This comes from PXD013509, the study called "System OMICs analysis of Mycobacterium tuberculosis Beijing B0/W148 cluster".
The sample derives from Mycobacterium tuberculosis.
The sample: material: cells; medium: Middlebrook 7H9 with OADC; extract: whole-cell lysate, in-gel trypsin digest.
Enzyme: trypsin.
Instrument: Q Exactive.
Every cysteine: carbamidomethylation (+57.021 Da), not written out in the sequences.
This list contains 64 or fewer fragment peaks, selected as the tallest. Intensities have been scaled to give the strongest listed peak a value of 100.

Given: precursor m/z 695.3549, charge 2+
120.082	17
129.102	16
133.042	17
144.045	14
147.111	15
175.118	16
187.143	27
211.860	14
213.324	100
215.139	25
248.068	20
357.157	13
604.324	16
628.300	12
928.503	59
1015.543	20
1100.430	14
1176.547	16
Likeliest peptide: LTCSPNIDAASLK (90%)
Mods: only the fixed ones
Mass error: -1.2 ppm
Intensity explained: 53%
Protein: Proteasome-associated ATPase (mpa, P9WQN5)
Protein positions: 124-136
Precursor neutral mass: 1388.695 Da
Ions assigned:
- y1-H2O, 129.102
- imm C(cam), 133.042
- y1, 147.111
- a2, 187.143
- b2, 215.139
- int(CS), 248.068
- b3-H2O, 357.157
- y6, 604.324
- y9, 928.503
- y10, 1015.543